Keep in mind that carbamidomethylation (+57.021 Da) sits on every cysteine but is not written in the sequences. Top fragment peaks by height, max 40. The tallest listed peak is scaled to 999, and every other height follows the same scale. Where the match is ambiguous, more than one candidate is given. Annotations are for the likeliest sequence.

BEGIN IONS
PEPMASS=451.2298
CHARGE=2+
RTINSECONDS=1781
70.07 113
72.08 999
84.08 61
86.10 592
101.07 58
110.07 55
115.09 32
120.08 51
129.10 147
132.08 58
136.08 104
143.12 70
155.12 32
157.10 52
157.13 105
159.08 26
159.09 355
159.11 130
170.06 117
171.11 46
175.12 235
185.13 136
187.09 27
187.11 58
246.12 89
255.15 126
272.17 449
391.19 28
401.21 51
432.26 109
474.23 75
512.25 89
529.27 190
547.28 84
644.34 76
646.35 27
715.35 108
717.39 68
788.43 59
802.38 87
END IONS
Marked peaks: 175.12 [y1 +R], 272.17 [y2 +P], 401.21 [y3 +E], 529.27 [y4 +Q], 715.35 [y5 +W], 802.38 [y6 +S], 187.11 [b2 +VS], 255.15 [y2-NH3], 512.25 [y4-NH3], 159.11 [a2], 70.07 [imm P], 72.08 [imm V], 101.07 [imm Q], 159.09 [imm W]
Putative peptide: VSWQEPR (prob. 99%)
PTMs: none
Explained intensity: 57%
Bond coverage: 6 of 6
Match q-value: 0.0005
Source protein: Integrin beta-4 (ITGB4, P16144)
Location: 1546-1552
Organism: Homo sapiens
Measured neutral mass: 900.445 Da
Order not shown by the fragments: none

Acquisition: Sample source (organism): Homo sapiens. Conditions of this sample: material: skin, forearm (sun-exposed). Proteolytic enzyme: trypsin. Acquisition was done on LTQ Orbitrap Velos.